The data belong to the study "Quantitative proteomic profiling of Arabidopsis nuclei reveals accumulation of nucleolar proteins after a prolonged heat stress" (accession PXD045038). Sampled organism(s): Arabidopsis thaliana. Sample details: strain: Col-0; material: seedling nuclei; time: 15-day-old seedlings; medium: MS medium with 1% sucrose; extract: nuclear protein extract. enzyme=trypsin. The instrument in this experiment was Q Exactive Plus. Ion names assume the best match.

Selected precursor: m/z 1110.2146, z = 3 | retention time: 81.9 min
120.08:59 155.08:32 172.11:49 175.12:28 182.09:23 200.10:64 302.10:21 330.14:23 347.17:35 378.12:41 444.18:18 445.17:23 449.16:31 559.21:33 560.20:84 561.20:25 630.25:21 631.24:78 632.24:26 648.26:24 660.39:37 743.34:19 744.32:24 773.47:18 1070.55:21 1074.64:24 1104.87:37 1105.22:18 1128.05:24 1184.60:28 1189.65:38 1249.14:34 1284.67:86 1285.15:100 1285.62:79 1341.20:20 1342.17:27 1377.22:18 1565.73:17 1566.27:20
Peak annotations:
ion	m/z
y1+	175.12
y5+	660.39
y6+	773.47
y9+	1074.64
y10+	1189.65
y18++	1070.55
y19++	1128.05
y20++	1184.60
y21++	1249.14
y22++	1284.67
y23++	1341.20
b2+	200.10
b3+	347.17
b6+	648.26
b2-H2O+	182.09
b3-NH3+	330.14
b4-H2O+	444.18
b4-NH3+	445.17
b5-H2O+	559.21
b5-NH3+	560.20
b6-H2O+	630.25
b6-NH3+	631.24
b7-H2O+	743.34
b7-NH3+	744.32
a2+	172.11
internal DDA	302.10
immonium F	120.08
Peptide call: QAFDDAIAELDSLNEESYKDSTLIMQLLR 90%
Molecular formula: C144H230N36O52S | Share of listed intensity explained: 67% | Neutral mass: 3327.622 Da | Residues the ladder does not order: Q1-A2, D4-A6, S12-K19, S21-L23, M25-L28